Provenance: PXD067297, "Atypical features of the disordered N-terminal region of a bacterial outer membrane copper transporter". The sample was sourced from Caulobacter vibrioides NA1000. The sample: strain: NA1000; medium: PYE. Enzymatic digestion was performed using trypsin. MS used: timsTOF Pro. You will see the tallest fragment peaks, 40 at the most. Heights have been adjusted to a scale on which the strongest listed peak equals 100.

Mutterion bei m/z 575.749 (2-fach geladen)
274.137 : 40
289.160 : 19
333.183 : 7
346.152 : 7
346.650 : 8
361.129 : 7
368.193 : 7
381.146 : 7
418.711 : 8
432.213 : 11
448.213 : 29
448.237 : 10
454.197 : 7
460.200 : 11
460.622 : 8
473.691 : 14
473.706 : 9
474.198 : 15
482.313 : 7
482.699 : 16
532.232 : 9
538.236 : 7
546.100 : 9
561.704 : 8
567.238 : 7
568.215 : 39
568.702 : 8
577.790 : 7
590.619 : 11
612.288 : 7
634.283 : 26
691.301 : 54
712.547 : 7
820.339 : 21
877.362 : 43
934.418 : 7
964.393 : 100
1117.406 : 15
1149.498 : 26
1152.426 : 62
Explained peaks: {"964.393": "y10", "691.301": "y7", "877.362": "y9", "274.137": "b3", "448.213": "y4", "634.283": "y6", "820.339": "y8", "482.699": "y10^2+", "473.691": "y10-18^2+", "460.200": "b5", "532.232": "y11^2+", "346.152": "y7^2+", "333.183": "y3", "567.238": "prec-17^2+"}
Potential peptides:
1) SVSGEGGEDSAR - 99%
Modified residues: none
Elemental formula: C43H71N15O22
Calculated mass: 1149.4898 Da
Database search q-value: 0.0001